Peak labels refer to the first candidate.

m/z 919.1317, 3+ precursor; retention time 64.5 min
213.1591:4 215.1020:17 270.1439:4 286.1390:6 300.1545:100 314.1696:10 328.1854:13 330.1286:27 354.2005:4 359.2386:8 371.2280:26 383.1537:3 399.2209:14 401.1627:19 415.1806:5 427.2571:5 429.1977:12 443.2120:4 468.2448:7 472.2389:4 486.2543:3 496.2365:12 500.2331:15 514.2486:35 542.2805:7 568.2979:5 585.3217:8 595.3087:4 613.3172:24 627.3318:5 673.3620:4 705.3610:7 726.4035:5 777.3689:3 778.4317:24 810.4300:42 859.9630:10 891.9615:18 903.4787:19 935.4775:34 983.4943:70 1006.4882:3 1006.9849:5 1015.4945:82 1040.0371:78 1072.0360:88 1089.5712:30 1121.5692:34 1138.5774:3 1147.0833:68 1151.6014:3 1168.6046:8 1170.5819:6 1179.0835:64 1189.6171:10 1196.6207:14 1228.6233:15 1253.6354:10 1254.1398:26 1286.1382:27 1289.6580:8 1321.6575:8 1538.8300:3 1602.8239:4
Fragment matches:
- y3 +LAR, 359.2386
- y12(2+), 705.3610
- y14(2+) +PI, 810.4300
- y15(2+) +Y, 891.9615
- y16(2+) +S, 935.4775
- y17(2+) +C[+57.0215], 1015.4945
- y18(2+) +I, 1072.0360
- y19(2+) +V, 1121.5692
- y20(2+) +D, 1179.0835
- y21(2+) +V, 1228.6233
- y22(2+) +D, 1286.1382
- y23(2+) +A, 1321.6575
- b3 +LAD, 300.1545
- b4 +V, 399.2209
- b5 +D, 514.2486
- b6 +V, 613.3172
- b7 +I, 726.4035
- y11-64, 1189.6171
- y12-64(2+), 673.3620
- y14-17, 1602.8239
- y14-64(2+), 778.4317
- y15-64(2+), 859.9630
- y16-64(2+), 903.4787
- y17-64(2+), 983.4943
- y17-18(2+), 1006.4882
- y17-17(2+), 1006.9849
- y18-64(2+), 1040.0371
- y19-64(2+), 1089.5712
- y20-64(2+), 1147.0833
- y20-17(2+), 1170.5819
- y21-64(2+), 1196.6207
- b5-18, 496.2365
- b6-18, 595.3087
- a4, 371.2280
- a5, 486.2543
- a6, 585.3217
- internal-VI, 213.1591
- internal-DV, 215.1020
- internal-ADV, 286.1390
- internal-VDV, 314.1696
- internal-DVI, 328.1854
- internal-DVD, 330.1286
- internal-ADVD, 401.1627
- internal-VDVI, 427.2571
- internal-DVDV, 429.1977
Candidate peptides:
  LADVDVIC[+57.0215]SYPIRPYTGIM[+15.9949]SELAR: 99%
Calculated mass: 2754.3721 Da
Precursor mass error: +0.4 ppm
Cleavages seen: 12 of 23
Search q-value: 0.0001
Neutral mass: 2754.373 Da

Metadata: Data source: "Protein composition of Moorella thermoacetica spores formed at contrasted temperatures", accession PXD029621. This one is from Moorella thermoacetica ATCC 39073. enzyme=trypsin. Fragment spectra were generated by HCD and measured on Exactive Plus.